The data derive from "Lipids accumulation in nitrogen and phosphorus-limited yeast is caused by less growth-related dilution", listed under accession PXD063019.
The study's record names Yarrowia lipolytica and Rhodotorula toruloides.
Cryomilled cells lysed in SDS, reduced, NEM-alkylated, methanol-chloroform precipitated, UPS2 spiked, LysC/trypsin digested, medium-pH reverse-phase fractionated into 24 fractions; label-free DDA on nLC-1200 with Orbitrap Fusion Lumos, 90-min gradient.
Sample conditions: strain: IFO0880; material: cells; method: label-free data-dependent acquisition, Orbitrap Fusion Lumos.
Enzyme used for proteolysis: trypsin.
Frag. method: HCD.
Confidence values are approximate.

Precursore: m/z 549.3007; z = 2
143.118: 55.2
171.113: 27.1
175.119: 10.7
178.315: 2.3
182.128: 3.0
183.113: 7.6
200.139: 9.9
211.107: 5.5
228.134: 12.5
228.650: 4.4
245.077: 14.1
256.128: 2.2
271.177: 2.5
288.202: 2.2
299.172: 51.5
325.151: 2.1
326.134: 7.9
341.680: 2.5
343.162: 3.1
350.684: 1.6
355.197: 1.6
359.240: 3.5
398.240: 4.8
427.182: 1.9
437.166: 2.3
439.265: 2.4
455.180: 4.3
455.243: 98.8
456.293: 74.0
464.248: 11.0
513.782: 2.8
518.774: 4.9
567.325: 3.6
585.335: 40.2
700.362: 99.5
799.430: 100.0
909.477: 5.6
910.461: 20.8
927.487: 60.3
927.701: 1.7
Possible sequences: {"VAQVDVPDVR": 0.98}
Chemical formula: C47H80N14O16
Calculated monoisotopic mass: 1096.5877 Da
Explained intensity: 81%
Bond coverage: 5 of 9
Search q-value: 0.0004
Protein: RuvB-like helicase 2 (Rt10032_c02g1035, A0A511K9I9)
Location: 415-424
Taxon: Rhodotorula toruloides
Order taken from the database: V1-A2, V6-V9
Annotation:
ion	m/z
y1	175.12
y5	585.34
y6	700.36
y6++	350.68
y7	799.43
y8	927.49
y8++	464.25
b2	171.11
b3	299.17
b4	398.24
y5-H2O	567.33
y6-H2O++	341.68
y8-H2O	909.48
y8-NH3	910.46
y8-H2O++	455.24
a2	143.12
a3	271.18
int(QV-CO)	200.14
int(QV)	228.13
int(QVD)	343.16
int(DVPD)	427.18